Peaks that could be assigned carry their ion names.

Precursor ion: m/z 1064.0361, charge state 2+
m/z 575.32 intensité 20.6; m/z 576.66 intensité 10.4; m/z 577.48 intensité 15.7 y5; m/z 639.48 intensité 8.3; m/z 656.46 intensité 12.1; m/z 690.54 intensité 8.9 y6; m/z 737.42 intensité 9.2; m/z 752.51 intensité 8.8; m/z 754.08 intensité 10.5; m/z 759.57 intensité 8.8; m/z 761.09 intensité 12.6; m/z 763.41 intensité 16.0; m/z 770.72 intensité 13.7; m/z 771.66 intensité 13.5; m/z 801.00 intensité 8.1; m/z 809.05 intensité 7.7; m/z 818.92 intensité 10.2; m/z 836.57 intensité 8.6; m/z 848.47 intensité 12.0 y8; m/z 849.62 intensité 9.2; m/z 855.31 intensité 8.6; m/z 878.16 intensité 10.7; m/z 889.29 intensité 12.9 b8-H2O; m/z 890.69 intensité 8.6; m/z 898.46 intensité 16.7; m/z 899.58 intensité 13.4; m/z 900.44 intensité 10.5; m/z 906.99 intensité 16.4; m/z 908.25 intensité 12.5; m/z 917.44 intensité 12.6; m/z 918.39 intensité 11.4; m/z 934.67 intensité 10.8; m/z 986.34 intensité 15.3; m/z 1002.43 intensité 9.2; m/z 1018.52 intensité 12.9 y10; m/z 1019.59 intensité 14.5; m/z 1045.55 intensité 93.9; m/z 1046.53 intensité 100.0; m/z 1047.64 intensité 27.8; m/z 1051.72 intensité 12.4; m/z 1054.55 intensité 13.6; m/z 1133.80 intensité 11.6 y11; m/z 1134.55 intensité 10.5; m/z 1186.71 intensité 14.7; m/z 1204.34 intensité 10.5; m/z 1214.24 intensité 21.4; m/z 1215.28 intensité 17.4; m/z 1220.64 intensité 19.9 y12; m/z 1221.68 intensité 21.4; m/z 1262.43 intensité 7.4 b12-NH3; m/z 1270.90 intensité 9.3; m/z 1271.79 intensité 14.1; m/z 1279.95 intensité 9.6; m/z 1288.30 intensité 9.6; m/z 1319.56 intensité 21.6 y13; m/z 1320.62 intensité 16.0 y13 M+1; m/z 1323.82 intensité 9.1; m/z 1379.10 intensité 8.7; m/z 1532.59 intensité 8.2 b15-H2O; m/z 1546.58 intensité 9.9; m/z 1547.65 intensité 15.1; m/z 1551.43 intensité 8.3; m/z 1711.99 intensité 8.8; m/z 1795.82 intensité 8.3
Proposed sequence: YGC(cam)TVQVVSDGLSAISTLEK (very likely, 90%)
Chemical formula: C91H151N23O33S
Matched intensity: 15%
Bond coverage: 7 of 19
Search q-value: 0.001
From protein: Transcription factor SKN7 (SKN7, P38889)
Position in protein: 399-418
Taxon: Saccharomyces cerevisiae
Precursor neutral mass: 2126.058 Da

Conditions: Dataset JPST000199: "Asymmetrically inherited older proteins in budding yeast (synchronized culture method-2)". The origin of the sample is Saccharomyces cerevisiae. Sample conditions: run type: fraction series; material: daughter cells; time: one synchronized cell cycle from virgin G1 cells; fraction: 4. Enzyme: trypsin. MS used: LTQ Orbitrap. MS2 resolution: low (0.5 m/z tolerance).